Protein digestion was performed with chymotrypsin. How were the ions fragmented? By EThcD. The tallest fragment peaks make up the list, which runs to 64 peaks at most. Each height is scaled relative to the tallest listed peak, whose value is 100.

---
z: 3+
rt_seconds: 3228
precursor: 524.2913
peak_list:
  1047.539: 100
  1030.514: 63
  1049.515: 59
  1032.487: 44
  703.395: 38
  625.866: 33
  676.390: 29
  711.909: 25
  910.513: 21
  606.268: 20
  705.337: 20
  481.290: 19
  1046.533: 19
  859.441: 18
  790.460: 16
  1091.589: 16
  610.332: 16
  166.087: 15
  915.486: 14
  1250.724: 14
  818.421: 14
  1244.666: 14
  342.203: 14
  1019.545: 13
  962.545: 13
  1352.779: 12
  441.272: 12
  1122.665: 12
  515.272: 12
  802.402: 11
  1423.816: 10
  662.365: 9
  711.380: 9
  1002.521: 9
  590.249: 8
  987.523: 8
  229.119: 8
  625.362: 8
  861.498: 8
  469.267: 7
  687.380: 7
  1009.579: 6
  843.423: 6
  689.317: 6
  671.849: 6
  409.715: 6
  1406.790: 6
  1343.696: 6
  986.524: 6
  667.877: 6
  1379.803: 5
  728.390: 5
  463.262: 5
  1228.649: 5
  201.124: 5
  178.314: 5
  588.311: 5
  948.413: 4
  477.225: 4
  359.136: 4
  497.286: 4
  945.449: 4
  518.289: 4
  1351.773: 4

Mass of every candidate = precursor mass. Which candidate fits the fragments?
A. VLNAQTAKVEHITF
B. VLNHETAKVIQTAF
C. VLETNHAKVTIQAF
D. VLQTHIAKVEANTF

B, that is, VLNHETAKVIQTAF.

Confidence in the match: 0.99
Assignments: {"166.087": "y1", "481.290": "c4", "518.289": "precursor-18^3", "610.332": "c5", "625.866": "c11^2", "662.365": "z6", "667.877": "b12^2", "671.849": "z12^2", "676.390": "c12^2", "703.395": "b13^2", "711.380": "c6", "711.909": "c13^2", "728.390": "z13^2", "790.460": "z7", "861.498": "z8", "910.513": "c8", "962.545": "z9", "1009.579": "c9", "1091.589": "z10", "1122.665": "c10", "1228.649": "z11", "1244.666": "y11", "1250.724": "c11", "1343.696": "z12+1", "1351.773": "c12"}